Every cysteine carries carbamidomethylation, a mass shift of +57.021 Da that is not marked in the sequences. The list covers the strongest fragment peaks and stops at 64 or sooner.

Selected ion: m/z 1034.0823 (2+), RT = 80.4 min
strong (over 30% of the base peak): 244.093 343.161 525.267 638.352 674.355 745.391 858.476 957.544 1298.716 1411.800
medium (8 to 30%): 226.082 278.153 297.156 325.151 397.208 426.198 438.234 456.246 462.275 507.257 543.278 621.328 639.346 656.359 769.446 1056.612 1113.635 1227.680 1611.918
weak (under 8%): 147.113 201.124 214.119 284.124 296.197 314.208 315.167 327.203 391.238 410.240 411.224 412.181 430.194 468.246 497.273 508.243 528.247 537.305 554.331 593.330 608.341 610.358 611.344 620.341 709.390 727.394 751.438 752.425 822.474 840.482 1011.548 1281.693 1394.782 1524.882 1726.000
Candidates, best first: {"ENVISIIANGVVLAPDALMK": 0.99}
PTMs: none; Formula: C92H159N23O28S; Calculated mass: 2066.1446 Da; Precursor error: +2.7 ppm; Matched intensity: 85%; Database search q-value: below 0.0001; Source protein: Adenylosuccinate synthetase 2 (purA2, Q7MAX9); Observed mass: 2066.150 Da
Annotation:
- 674.36: y6
- 343.16: b3
- 525.27: b5-H2O
- 745.39: y7
- 1298.72: y13
- 244.09: b2
- 957.54: y9
- 638.35: b6-H2O
- 858.48: y8
- 1411.80: y14
- 1227.68: y12
- 1113.64: y11
- 325.15: b3-H2O
- 656.36: b6
- 456.25: b4
- 1611.92: y16
- 543.28: b5
- 639.35: b6-H2O isotope
- 462.28: y4
- 438.23: b4-H2O
- 397.21: int. LAPD
- 769.45: b7
- 226.08: b2-H2O
- 278.15: y2
- 1056.61: y10
- 1524.88: y15
- 284.12: int. APD
- 391.24: y3
- 1011.55: b10
- 751.44: b7-H2O
- 752.43: b7-NH3
- 528.25: int. PDALM
- 327.20: int. NVI
- 840.48: b8
- 1281.69: y13-NH3
- 296.20: int. ISI-H2O
- 201.12: int. IS
- 214.12: int. NV
- 314.21: int. ISI
- 315.17: a3
- 822.47: b8-H2O
- 1394.78: y14-NH3
- 147.11: y1

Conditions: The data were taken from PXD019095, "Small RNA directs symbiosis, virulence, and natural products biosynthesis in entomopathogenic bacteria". organism=Photorhabdus laumondii. Cleavage enzyme: trypsin. Instrument: Q Exactive.